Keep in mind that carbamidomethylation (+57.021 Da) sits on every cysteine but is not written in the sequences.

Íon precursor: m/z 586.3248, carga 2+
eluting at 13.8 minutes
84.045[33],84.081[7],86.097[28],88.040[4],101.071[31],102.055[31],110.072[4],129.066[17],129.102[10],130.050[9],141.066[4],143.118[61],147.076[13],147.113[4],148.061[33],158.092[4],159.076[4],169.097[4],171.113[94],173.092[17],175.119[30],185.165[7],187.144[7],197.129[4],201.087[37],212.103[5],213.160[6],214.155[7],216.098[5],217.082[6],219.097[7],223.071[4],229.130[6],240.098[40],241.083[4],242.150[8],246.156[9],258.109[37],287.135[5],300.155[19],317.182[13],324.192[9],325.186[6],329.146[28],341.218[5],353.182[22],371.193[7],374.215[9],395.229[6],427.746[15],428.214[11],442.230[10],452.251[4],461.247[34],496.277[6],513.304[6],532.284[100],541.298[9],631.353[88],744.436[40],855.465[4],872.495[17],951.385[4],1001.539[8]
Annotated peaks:
175.12  y1
246.16  y2
374.22  y3
461.25  y4
532.28  y5
631.35  y6
744.44  y7
872.50  y8
1001.54  y9
171.11  b2
300.16  b3
428.21  b4
541.30  b5
158.09  y1-17
229.13  y2-17
855.47  y8-17
427.75  y8-18^2+
143.12  a2
513.30  a5
141.07  internal AS-18
159.08  internal AS
173.09  internal AE-28
185.17  internal LV-28
201.09  internal AE
213.16  internal LV
214.16  internal QL-28
216.10  internal SQ
240.10  internal EQ-18
242.15  internal QL
258.11  internal EQ
287.14  internal ASQ
329.15  internal AEQ
341.22  internal QLV
353.18  internal EQL-18
371.19  internal EQL
442.23  internal AEQL
84.05  imm(E-18)
86.10  imm(L/I)
101.07  imm(Q)
102.06  imm(E)
Proposed peptides:
- VAEQLVASQAR [0.99]
Precursor mass error: -0.5 ppm
Bond coverage: 9 of 10
Protein: Large ribosomal subunit protein bL9 (rplI, A0A191W131)
Protein's organism: Vibrio anguillarum
Measured neutral mass: 1170.635 Da
Order taken from the database: V1-A2

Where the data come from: The sample originates from Vibrio anguillarum. The protein sample was treated with trypsin for digestion. The spectra come from Q Exactive, and fragmentation was by HCD.